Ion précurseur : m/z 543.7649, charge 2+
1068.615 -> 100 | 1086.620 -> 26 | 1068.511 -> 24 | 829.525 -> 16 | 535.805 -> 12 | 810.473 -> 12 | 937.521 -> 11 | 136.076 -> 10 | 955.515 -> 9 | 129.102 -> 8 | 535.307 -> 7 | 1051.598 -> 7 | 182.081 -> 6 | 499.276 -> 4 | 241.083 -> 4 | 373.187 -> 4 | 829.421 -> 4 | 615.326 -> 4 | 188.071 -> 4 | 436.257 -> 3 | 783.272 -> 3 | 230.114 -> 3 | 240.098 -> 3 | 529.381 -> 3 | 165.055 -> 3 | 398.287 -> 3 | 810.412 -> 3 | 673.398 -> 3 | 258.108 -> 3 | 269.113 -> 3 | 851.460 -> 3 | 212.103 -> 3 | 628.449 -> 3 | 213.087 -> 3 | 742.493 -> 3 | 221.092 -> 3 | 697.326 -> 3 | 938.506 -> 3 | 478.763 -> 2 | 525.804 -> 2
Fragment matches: 373.187 is y(3)+, 615.326 is y(5)+, 829.421 is y(7)+, 258.108 is b(2)+, 240.098 is b(2)-H2O+, 241.083 is b(2)-NH3+, 697.326 is b(6)-NH3+, 230.114 is a(2)+
Sequences that fit:
- QEDVNKPAW | fairly high
Monoisotopic mass: 1085.5142 Da; Explained intensity: 8%; Taxon: Homo sapiens
Probably mixed in: QESNVRLKL [z=2] - 529.381 is y(4)+, 628.449 is y(5)+, 742.493 is y(6)+, 829.525 is y(7)+

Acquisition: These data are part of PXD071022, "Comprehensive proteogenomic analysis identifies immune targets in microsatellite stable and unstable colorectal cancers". The sample material stems from Homo sapiens. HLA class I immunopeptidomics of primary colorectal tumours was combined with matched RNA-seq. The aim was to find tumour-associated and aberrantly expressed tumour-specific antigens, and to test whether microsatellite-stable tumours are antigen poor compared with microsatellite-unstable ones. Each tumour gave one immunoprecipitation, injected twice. The sample: material: primary tumor tissue (colon); clinical group: colorectal signet ring cell carcinoma; extract: HLA class I peptides (W6/32 immunoprecipitation). No protease was added before measurement. Acquisition instrument: Orbitrap Ascend.